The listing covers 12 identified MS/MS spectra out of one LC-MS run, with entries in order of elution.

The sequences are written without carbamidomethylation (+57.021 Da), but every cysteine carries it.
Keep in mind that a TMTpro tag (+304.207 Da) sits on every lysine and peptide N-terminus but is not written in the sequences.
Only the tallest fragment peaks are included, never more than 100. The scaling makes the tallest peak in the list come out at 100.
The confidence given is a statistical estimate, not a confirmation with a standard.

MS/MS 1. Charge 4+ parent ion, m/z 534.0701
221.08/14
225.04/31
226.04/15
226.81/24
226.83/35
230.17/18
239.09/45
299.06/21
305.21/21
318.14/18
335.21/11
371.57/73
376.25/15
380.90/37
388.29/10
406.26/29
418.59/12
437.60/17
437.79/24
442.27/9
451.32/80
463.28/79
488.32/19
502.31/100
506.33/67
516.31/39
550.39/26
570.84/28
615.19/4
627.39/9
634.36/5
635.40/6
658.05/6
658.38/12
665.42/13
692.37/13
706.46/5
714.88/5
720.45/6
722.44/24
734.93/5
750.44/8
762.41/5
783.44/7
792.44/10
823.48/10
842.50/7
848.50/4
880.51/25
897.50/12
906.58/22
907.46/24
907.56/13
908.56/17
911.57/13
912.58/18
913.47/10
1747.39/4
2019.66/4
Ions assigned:
mz,ion
451.32,y1
550.39,y2
665.42,y3
722.44,y4
823.48,y5
880.51,y6
442.27,b1
437.79,b2²⁺
502.31,b3²⁺
335.21,b3³⁺
570.84,b4²⁺
380.90,b4³⁺
627.39,b5²⁺
418.59,b5³⁺
437.60,b6³⁺
734.93,b8²⁺
792.44,b9²⁺
783.44,b9-H2O²⁺
305.21,tag ion
Proposed peptides:
  HKEHLGTGDVK (99%)
Modifications: only the fixed ones; Matched intensity: 38%; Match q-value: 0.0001; Order not fixed by the main ion series: none

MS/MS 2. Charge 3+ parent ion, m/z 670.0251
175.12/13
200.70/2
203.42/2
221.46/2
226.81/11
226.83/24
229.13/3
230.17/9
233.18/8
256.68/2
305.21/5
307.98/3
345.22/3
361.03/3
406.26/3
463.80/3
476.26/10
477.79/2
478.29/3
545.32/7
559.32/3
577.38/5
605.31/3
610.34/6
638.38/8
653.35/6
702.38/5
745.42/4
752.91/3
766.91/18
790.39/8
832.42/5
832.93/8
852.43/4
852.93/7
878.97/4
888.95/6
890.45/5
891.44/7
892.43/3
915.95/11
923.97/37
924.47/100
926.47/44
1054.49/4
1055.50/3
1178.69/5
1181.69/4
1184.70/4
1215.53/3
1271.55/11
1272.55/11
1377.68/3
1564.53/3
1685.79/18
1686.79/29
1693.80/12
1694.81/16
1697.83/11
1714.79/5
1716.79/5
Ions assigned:
mz,ion
175.12,y1
345.22,y3
476.26,y4
605.31,y5
790.39,y7
891.44,y8
1054.49,y9
1271.55,y11
477.79,b3²⁺
559.32,b4²⁺
702.38,b7²⁺
766.91,b8²⁺
832.42,b9²⁺
229.13,y2-NH3
305.21,tag ion
832.93,b9²⁺ M+1
1272.55,y11 M+1
Proposed peptides:
  KGCYTGQEMVAR (99%)
Modifications: only the fixed ones; Matched intensity: 21%; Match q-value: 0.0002; Order not fixed by the main ion series: G2-C3, G6-Q7, V10-A11

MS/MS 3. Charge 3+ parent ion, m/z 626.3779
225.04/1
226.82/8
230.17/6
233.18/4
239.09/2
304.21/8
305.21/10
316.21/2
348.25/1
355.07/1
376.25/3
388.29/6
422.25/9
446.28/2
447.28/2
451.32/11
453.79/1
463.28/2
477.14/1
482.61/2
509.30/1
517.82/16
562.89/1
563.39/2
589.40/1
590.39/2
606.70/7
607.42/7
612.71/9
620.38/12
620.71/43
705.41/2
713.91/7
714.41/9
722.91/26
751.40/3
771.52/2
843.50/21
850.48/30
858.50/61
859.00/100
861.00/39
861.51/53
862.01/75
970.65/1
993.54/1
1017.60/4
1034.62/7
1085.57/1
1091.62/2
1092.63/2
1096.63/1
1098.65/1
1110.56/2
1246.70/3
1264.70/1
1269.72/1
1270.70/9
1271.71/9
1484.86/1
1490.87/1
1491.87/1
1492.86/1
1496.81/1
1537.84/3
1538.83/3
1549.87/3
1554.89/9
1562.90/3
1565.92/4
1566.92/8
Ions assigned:
mz,ion
451.32,y1
607.42,y2
304.21,y2²⁺
453.79,y5²⁺
1034.62,y6
517.82,y6²⁺
1246.70,y8
316.21,b3²⁺
843.50,b5
422.25,b5²⁺
1270.70,b9
713.91,b10²⁺
590.39,y2-NH3
1017.60,y6-NH3
509.30,y6-NH3²⁺
620.38,precursor-H2O³⁺
620.71,precursor-NH3³⁺
305.21,tag ion
714.41,b10²⁺ M+1
1271.71,b9 M+1
Proposed peptides:
  GIRPDQALDRK (99%)
Modifications: only the fixed ones; Matched intensity: 27%; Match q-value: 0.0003; Order not fixed by the main ion series: G1-R3, P4-D5, A7-D9

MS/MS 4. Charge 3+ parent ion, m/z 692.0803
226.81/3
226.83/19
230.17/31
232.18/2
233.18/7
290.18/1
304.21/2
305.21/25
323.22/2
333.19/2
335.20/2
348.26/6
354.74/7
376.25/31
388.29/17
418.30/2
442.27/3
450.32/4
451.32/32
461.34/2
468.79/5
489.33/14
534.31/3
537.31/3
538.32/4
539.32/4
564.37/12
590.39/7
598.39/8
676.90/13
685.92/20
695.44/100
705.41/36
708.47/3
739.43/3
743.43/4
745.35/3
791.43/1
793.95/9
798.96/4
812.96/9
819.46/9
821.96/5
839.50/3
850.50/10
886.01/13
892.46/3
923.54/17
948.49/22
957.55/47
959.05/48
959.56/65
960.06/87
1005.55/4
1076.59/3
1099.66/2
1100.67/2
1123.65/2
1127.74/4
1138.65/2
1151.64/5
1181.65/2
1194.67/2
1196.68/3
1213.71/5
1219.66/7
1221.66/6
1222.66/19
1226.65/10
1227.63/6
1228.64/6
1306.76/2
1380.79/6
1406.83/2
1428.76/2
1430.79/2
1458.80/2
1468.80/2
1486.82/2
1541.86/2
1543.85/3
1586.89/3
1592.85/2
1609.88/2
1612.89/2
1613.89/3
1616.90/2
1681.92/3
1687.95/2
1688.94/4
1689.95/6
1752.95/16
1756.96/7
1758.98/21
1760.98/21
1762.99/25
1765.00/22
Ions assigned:
mz,ion
451.32,y1
304.21,y2²⁺
708.47,y3
354.74,y3²⁺
468.79,y5²⁺
1306.76,y9
442.27,b1
335.20,b3²⁺
839.50,b5
1138.65,b8
590.39,y2-NH3
305.21,tag ion
Proposed peptides:
  HNIVAIADIDTRK (90%)
Modifications: only the fixed ones; Matched intensity: 9%; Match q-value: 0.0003; Order not fixed by the main ion series: N2-I3, I6-D8, I9-D10

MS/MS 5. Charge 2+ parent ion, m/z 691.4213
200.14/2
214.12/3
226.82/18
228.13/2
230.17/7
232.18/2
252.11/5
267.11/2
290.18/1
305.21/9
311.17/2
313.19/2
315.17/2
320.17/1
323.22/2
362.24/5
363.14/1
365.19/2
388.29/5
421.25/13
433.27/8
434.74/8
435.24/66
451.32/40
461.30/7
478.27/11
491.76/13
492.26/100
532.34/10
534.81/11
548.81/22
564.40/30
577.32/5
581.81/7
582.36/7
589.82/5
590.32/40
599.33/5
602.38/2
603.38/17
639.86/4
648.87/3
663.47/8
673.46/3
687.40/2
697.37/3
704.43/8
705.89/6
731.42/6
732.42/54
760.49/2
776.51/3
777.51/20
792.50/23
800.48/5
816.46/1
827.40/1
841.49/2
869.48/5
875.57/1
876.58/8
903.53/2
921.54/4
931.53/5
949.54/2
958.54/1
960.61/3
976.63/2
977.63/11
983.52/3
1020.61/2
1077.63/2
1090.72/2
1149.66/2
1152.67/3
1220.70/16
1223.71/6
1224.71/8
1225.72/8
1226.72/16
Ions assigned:
mz,ion
451.32,y1
582.36,y2
792.50,y4
921.54,y5
1020.61,y6
362.24,b1
461.30,b2
687.40,b4
800.48,b5
931.53,b6
903.53,y5-H2O
305.21,tag ion
Proposed peptides:
  GVEPLMK (90%)
Modifications: only the fixed ones; Matched intensity: 15%; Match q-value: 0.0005; Order not fixed by the main ion series: none
Probable second peptide in the scan: QVAEHNITVNVLK, charge 3, m/z 691.75; its peaks: b2 532.34, y2 564.40, b3 603.38, y3 663.47, b4 732.42, y4 777.51, b5 869.48, y5 876.58, y6 977.63, b6 983.52, y7 1090.72

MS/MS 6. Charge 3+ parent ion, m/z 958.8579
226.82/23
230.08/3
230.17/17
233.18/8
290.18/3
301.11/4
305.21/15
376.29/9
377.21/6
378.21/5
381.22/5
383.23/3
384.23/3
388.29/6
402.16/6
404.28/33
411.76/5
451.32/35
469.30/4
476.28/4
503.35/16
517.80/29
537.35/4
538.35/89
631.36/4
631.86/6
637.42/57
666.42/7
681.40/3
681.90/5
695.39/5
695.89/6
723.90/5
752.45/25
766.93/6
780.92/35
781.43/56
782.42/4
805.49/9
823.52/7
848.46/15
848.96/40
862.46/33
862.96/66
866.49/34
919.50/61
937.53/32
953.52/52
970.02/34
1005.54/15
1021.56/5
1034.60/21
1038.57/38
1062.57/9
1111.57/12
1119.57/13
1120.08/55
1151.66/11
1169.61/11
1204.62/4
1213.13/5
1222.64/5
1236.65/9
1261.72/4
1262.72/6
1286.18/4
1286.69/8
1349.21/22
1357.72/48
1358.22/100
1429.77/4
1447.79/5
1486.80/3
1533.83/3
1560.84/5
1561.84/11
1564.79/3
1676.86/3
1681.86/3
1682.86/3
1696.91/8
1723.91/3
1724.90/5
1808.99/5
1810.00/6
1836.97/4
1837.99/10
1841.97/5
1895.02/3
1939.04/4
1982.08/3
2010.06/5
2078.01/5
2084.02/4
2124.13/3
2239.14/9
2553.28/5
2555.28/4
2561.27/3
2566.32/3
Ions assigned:
mz,ion
451.32,y1
538.35,y2
637.42,y3
752.45,y4
866.49,y5
937.53,y6
1038.57,y7
1151.66,y8
404.28,b1
503.35,b2
666.42,b3
411.76,b4²⁺
1034.60,b6
517.80,b6²⁺
1261.72,b8
631.36,b8²⁺
695.39,b9²⁺
723.90,b10²⁺
1560.84,b11
780.92,b11²⁺
1723.91,b12
862.46,b12²⁺
1119.57,b17²⁺
1021.56,y7-NH3
805.49,b4-NH3
1429.77,b10-NH3
376.29,a1
230.08,internal ND
301.11,internal AND
402.16,internal TAND
305.21,tag ion
631.86,b8²⁺ M+1
695.89,b9²⁺ M+1
781.43,b11²⁺ M+1
862.96,b12²⁺ M+1
1262.72,b8 M+1
1724.90,b12 M+1
Proposed peptides:
  VVYRPDINQGNYLTANDVSK (99%)
Modifications: only the fixed ones; Matched intensity: 50%; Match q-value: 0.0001; Order not fixed by the main ion series: P5-D6, I7-N8

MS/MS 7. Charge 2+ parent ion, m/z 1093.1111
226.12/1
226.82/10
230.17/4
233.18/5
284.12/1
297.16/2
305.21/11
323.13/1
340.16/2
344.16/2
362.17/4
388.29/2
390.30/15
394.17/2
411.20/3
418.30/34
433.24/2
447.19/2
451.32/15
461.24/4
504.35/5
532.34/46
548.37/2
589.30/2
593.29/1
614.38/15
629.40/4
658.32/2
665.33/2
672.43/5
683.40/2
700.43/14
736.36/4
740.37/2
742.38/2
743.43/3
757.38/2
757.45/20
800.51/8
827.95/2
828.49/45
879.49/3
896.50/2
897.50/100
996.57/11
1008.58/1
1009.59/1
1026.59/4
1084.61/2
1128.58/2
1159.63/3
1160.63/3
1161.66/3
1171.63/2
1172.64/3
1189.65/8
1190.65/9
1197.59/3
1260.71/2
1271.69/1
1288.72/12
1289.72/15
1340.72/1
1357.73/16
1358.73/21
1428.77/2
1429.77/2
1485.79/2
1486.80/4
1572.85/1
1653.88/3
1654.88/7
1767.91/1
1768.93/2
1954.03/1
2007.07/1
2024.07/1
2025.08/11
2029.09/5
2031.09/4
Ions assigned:
mz,ion
451.32,y1
614.38,y2
743.43,y3
897.50,y5
996.57,y6
1159.63,y7
1357.73,y9
1428.77,y10
1485.79,y11
1653.88,y13
1767.91,y14
418.30,b1
532.34,b2
629.40,b3
700.43,b4
757.45,b5
828.49,b6
1026.59,b8
1189.65,b9
1288.72,b10
879.49,y5-H2O
683.40,b4-NH3
1008.58,b8-H2O
1171.63,b9-H2O
1271.69,b10-NH3
390.30,a1
504.35,a2
672.43,a4
1161.66,a9
1084.61,precursor-NH3²⁺
226.12,internal PAG
284.12,internal PGE
297.16,internal PAGA
340.16,internal NPAG
344.16,internal PTY-H2O
362.17,internal PTY
447.19,internal PGEY
461.24,internal PTYV
305.21,tag ion
1009.59,b8-H2O M+1
1160.63,y7 M+1
1172.64,b9-H2O M+1
1190.65,b9 M+1
1289.72,b10 M+1
1358.73,y9 M+1
1429.77,y10 M+1
Proposed peptides:
  INPAGAPTYVPGEYK (99%)
Modifications: only the fixed ones; Matched intensity: 82%; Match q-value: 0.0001; Order not fixed by the main ion series: P7-T8, P11-G12

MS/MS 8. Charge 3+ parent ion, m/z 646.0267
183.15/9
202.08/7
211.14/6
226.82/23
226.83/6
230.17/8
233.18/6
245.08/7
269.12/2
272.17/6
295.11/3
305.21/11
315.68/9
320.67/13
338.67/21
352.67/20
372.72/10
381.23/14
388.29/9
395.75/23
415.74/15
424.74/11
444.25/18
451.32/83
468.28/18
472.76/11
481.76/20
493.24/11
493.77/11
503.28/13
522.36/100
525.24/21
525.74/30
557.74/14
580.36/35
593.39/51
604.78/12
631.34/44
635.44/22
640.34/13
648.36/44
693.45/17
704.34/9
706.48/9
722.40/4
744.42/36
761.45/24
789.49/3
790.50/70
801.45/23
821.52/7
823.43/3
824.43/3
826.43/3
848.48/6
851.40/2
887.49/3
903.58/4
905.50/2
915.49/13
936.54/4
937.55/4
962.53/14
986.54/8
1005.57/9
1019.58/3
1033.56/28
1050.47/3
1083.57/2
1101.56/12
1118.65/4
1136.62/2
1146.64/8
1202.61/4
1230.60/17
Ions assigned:
mz,ion
451.32,y1
522.36,y2
593.39,y3
706.48,y4
468.28,b1
631.34,b2
744.42,b3
801.45,b4
915.49,b5
986.54,b6
1101.56,b7
1230.60,b8
887.49,a5
1202.61,a8
305.21,tag ion
Proposed peptides:
  YYLGNADEIAAK (99%)
Modifications: only the fixed ones; Matched intensity: 37%; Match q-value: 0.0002; Order not fixed by the main ion series: none
Probable second peptide in the scan: M[Oxidation]DHFM[Oxidation]DWLAK, charge 3, m/z 645.33; its peaks: y3 635.44, b3 704.34, y4 821.52, b4 851.40, y5 936.54

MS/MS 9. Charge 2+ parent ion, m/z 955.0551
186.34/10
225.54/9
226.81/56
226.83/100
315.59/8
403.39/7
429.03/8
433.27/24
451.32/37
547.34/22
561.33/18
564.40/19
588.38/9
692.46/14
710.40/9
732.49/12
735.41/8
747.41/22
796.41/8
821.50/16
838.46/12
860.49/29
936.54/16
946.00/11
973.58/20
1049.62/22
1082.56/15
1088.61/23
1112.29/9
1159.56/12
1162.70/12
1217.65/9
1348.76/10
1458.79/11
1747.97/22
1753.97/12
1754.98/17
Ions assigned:
mz,ion
451.32,y1
564.40,y2
692.46,y3
821.50,y4
936.54,y5
1049.62,y6
1162.70,y7
433.27,b1
561.33,b2
747.41,b3
860.49,b4
973.58,b5
1088.61,b6
1217.65,b7
1458.79,b9
Proposed peptides:
  QQWLLDEQLK (99%)
Modifications: only the fixed ones; Matched intensity: 43%; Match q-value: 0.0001; Order not fixed by the main ion series: none

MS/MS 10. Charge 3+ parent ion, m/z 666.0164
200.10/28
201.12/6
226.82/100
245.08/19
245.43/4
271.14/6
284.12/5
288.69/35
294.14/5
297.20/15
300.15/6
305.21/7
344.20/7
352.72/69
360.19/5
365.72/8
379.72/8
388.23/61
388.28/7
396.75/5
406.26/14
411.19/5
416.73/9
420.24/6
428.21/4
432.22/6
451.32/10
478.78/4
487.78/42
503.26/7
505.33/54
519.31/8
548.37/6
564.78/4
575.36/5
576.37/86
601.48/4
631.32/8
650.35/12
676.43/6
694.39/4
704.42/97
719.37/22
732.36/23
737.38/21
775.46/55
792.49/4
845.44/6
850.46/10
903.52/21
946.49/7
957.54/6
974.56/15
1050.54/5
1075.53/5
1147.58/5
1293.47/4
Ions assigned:
mz,ion
432.22,y3
503.26,y4
631.32,y5
732.36,y6
845.44,y7
946.49,y8
1075.53,y9
420.24,b1
519.31,b2
650.35,b3
737.38,b4
850.46,b5
1050.54,b7
564.78,y10-H2O²⁺
719.37,b4-H2O
305.21,tag ion
Proposed peptides:
  DVMSLAETLTQAQER (90%)
Modifications: only the fixed ones; Matched intensity: 15%; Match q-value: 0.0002; Order not fixed by the main ion series: Q13-R15

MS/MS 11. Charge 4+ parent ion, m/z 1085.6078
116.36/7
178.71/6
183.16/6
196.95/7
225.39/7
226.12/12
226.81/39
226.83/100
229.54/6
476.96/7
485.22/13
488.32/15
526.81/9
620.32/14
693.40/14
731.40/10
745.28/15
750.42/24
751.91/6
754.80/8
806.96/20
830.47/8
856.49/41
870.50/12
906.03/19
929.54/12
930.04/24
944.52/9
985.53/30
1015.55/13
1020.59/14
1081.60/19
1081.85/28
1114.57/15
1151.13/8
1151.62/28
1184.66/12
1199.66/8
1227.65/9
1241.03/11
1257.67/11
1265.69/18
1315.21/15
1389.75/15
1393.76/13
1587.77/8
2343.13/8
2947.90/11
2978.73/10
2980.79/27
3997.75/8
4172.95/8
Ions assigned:
mz,ion
488.32,y4
731.40,y6
830.47,y7
944.52,y8
1015.55,y9
1257.67,y11
929.54,y14²⁺
1151.13,y18²⁺
985.53,y24³⁺
620.32,b3
526.81,b4²⁺
693.40,b7²⁺
750.42,b8²⁺
806.96,b9²⁺
856.49,b10²⁺
906.03,b11²⁺
1184.66,b16²⁺
930.04,y14²⁺ M+1
Proposed peptides:
  EADKLGYNLVVLDSQNNPAKELANVQDLTVR (99%)
Modifications: only the fixed ones; Matched intensity: 36%; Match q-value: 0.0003; Order not fixed by the main ion series: E1-D3, L5-Y7, L12-D13, S14-N16, P18-K20, E21-L22, Q26-D27, L28-R31

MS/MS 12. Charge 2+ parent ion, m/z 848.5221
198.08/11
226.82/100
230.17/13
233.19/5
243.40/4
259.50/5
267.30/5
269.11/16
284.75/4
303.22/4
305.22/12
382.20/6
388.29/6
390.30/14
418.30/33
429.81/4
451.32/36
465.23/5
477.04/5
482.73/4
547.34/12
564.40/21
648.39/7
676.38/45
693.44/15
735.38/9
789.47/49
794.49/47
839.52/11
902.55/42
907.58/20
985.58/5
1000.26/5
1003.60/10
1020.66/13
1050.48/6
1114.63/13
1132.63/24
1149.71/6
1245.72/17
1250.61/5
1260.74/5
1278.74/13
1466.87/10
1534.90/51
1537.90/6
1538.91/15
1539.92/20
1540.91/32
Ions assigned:
mz,ion
451.32,y1
564.40,y2
693.44,y3
794.49,y4
907.58,y5
1020.66,y6
1149.71,y7
1278.74,y8
418.30,b1
547.34,b2
676.38,b3
789.47,b4
902.55,b5
1003.60,b6
1132.63,b7
1245.72,b8
1260.74,y8-H2O
985.58,b6-H2O
1114.63,b7-H2O
390.30,a1
648.39,a3
839.52,precursor-H2O²⁺
305.22,tag ion
Proposed peptides:
  IEELITELK (99%)
Modifications: only the fixed ones; Matched intensity: 57%; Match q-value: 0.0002; Order not fixed by the main ion series: none

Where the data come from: enzyme=trypsin. The peptides were measured on Orbitrap Fusion Lumos.